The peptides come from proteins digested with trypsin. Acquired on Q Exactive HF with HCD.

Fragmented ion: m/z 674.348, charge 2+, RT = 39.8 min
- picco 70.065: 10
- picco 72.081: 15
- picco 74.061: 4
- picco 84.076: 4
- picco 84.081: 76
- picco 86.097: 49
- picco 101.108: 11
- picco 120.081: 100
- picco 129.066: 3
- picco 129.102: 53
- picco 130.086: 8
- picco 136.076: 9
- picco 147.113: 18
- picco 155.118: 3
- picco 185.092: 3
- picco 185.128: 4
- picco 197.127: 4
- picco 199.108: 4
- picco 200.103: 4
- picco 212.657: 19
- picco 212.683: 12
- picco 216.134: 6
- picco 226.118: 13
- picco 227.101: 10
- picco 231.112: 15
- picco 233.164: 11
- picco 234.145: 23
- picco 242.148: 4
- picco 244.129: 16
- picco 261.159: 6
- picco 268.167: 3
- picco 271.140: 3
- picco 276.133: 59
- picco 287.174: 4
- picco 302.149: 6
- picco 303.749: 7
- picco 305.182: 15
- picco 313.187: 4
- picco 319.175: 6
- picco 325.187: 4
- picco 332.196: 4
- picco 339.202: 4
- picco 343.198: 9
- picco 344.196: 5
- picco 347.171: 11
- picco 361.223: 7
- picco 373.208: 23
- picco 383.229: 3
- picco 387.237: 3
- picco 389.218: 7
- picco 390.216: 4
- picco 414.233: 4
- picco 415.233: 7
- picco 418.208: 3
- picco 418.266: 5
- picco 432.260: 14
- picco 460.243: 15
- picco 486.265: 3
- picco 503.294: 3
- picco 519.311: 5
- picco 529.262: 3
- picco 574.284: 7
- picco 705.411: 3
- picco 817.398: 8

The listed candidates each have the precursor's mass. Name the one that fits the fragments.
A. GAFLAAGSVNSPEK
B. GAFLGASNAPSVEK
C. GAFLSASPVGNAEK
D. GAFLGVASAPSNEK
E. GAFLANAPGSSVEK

Option A: GAFLAAGSVNSPEK. Matched b and y fragment ions: 8 for A, 4 for B, 4 for C, 5 for D and 4 for E.

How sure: firm
Annotated peaks: y1 +K (147.113), y3 +PE (373.208), y4 +S (460.243), y5 +N (574.284), y8 +GSV (817.398), b2 +GA (129.066), b3 +F (276.133), b4 +L (389.218), y1-H2O (129.102), y1-NH3 (130.086), a4 (361.223), int(SP) (185.092), int(LA) (185.128), int(PE-CO) (199.108), int(AAG) (200.103), int(PE) (227.101), int(FL-CO) (233.164), int(FL) (261.159), int(LAAG) (313.187), int(AFL) (332.196), imm P (70.065), imm V (72.081), imm K-NH3 (84.081), imm L/I (86.097), imm K (101.108), imm F (120.081)
Probably co-isolated: KDVADLSVTIASK/2 at m/z 673.88, with y2 (234.145), b2 (244.129), y3 (305.182), b3 (343.198), b4 (414.233), y4 (418.266), y5 (519.311), b5 (529.262), y7 (705.411)